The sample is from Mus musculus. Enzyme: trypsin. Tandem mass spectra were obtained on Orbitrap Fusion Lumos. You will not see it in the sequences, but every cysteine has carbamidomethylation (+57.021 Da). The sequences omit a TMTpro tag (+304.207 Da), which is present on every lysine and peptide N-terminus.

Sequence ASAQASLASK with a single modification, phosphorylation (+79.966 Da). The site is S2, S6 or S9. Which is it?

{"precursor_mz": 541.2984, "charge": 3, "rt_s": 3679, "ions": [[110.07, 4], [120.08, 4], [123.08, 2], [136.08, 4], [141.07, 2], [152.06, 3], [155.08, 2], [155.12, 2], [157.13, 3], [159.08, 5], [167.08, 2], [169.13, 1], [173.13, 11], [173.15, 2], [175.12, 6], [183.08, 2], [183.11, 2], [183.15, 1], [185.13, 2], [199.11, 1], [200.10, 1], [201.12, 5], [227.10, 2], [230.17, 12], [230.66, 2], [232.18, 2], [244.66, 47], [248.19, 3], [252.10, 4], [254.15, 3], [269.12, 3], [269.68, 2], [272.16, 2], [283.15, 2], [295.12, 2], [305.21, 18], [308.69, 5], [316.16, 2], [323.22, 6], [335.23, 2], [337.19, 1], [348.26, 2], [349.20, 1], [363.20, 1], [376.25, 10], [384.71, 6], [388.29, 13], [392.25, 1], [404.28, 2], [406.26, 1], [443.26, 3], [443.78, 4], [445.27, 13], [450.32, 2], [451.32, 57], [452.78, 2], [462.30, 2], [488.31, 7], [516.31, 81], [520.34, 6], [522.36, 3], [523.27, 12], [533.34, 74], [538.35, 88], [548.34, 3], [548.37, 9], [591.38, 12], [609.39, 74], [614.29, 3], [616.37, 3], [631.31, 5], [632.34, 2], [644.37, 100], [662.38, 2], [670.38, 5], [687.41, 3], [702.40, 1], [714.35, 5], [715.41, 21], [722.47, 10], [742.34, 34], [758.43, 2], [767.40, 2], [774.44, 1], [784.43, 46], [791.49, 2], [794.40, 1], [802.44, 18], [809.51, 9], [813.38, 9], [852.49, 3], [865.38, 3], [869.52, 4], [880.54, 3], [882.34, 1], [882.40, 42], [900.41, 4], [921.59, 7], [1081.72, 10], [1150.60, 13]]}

The position is S2, as in AS(ph)AQASLASK. b4 at 742.34, y5 at 809.51 and b5 at 813.38 can be matched with the modification on S2, but not with it on S6. For y2 at 538.35, y3 at 609.39 and b4 at 742.34, S2 gives a match and placement on S9 gives none.

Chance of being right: 99%
Explained peaks: 141.07 -> int AS-H2O; 157.13 -> int LA-CO; 159.08 -> int AS; 173.13 -> int SL-CO; 183.11 -> int SL-H2O; 185.13 -> int LA; 200.10 -> int AQ; 201.12 -> int SL; 254.15 -> int ASL-H2O; 269.68 -> y2++; 272.16 -> int ASL; 305.21 -> intact tag; 348.26 -> a1; 376.25 -> b1; 445.27 -> b2-H3PO4; 451.32 -> y1; 516.31 -> b3-H3PO4; 520.34 -> y2-H2O; 538.35 -> y2; 591.38 -> y3-H2O; 609.39 -> y3; 614.29 -> b3; 644.37 -> b4-H3PO4; 714.35 -> a4; 715.41 -> b5-H3PO4; 722.47 -> y4; 742.34 -> b4; 791.49 -> y5-H2O; 802.44 -> b6-H3PO4; 809.51 -> y5; 813.38 -> b5; 880.54 -> y6; 882.40 -> b6-H2O; 900.41 -> b6